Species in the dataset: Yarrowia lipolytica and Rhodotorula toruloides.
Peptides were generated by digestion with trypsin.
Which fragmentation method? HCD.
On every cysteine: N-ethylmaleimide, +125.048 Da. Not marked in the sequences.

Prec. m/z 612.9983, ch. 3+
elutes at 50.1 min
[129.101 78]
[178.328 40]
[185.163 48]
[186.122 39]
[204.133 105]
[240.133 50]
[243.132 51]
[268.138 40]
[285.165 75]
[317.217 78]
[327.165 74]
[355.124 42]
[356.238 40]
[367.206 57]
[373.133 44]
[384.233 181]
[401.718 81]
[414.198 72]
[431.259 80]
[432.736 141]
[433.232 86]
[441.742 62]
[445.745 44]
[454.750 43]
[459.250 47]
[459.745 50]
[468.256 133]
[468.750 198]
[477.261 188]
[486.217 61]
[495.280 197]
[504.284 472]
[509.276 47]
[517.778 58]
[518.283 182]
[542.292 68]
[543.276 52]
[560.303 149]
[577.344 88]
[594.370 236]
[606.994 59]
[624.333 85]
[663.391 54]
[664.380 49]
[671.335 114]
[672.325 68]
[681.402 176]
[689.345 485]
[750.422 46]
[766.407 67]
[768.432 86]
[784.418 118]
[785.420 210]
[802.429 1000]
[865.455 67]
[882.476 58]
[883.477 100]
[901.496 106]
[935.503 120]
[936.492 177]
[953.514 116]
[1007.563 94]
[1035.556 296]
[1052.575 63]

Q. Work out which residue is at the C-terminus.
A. That is lysine (K).

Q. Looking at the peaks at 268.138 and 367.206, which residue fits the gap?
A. The residue matching the gap of 99.068 is valine (V), residue mass 99.068.

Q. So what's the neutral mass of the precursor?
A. Using (m/z − 1.00728) × 3, the mass is 1835.973 Da.

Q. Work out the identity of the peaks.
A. 129.101 y_1-H2O | 186.122 y_2-H2O | 204.133 y_2 | 243.132 int(IE) | 268.138 b_2 | 317.217 y_3 | 355.124 int(EEN-H2O) | 367.206 b_3 | 373.133 int(EEN) | 401.718 y_7++ | 414.198 int(ENLG) | 431.259 y_4 | 433.232 b_8++ | 459.745 b_9-H2O++ | 468.750 b_9++ | 486.217 int(IEEN) | 509.276 b_10-H2O++ | 518.283 b_10++ | 542.292 y_5-H2O | 543.276 y_5-NH3 | 560.303 y_5 | 577.344 b_5 | 606.994 p-H2O+++ | 664.380 b_6 | 671.335 y_6-H2O | 672.325 y_6-NH3 | 689.345 y_6 | 784.418 y_7-H2O | 785.420 y_15++ | 802.429 y_7 | 865.455 b_8 | 883.477 y_8-H2O | 901.496 y_8 | 936.492 b_9 | 1007.563 a_10 | 1035.556 b_10

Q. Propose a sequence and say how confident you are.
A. (pyro)-QRVPLSSNAVIEENLGK (secure, 99%)

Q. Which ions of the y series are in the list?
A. y2, y3, y4, y5, y6, y7, y8 and y15.

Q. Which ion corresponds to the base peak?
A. Peak at m/z 802.429, assigned y_7: the last 7 residues (IEENLGK), charge 1+.

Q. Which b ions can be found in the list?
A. b2, b3, b5, b6, b8, b9 and b10.

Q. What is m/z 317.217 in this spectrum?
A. The ion y_3 accounts for m/z 317.217: the last 3 residues (LGK), charge 1+.